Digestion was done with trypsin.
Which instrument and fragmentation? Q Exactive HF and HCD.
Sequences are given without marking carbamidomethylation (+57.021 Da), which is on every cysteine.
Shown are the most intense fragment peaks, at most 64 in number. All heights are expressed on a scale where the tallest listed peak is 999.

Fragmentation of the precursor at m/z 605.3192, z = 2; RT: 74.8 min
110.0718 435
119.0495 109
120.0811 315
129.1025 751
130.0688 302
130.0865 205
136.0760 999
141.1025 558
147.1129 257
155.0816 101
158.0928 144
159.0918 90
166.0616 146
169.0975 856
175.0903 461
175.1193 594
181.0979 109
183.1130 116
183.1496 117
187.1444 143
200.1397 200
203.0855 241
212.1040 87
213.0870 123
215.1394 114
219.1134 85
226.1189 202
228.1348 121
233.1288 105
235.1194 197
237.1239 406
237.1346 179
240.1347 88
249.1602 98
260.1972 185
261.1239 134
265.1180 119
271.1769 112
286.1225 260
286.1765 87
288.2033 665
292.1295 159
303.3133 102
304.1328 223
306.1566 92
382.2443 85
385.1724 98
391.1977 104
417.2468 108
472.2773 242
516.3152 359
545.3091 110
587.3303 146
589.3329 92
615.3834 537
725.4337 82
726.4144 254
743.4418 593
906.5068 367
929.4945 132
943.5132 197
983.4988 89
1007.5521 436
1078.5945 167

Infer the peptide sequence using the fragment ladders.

The 2+ precursor ion, m/z 605.3192, has neutral mass 1208.624 Da.

y-ion ladder, read starting at the C-terminus, from H2O plus a proton (19.018):
y1 175.1193: +156.1015 = R
y2 288.2033: +113.0840 = L/I
y3 417.2468: +129.0435 = E
y4 516.3152: +99.0684 = V
y5 615.3834: +99.0682 = V
y6 743.4418: +128.0584 = Q
y7 906.5068: +163.0650 = Y
y8 1007.5521: +101.0453 = T
y9 1078.5945: +71.0424 = A
Whole peptide (MH+) minus the last y ion: 131.04 = M

The b series is read from the N-terminus and starts from a proton (1.007):
b2 203.0855: +202.0782 = a gap that could be A + M, or D + S, or T + T
b3 304.1328: +101.0473 = T

Answer: the peptide is MATYQVVELR, with calculated mass 1208.622 Da. The masses do not tell L from I, so that choice is not read from the ladders.

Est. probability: 99%
Peak labels: 136.0760 imm(Y), 158.0928 y1-17, 175.0903 a2, 175.1193 y1, 200.1397 internal QV-28, 203.0855 b2, 228.1348 internal QV, 237.1239 internal TY-28, 265.1180 internal TY, 271.1769 y2-17, 286.1225 b3-18, 288.2033 y2, 292.1295 internal YQ, 304.1328 b3, 391.1977 internal YQV, 417.2468 y3, 516.3152 y4, 615.3834 y5, 725.4337 y6-18, 726.4144 y6-17, 743.4418 y6, 906.5068 y7, 1007.5521 y8, 1078.5945 y9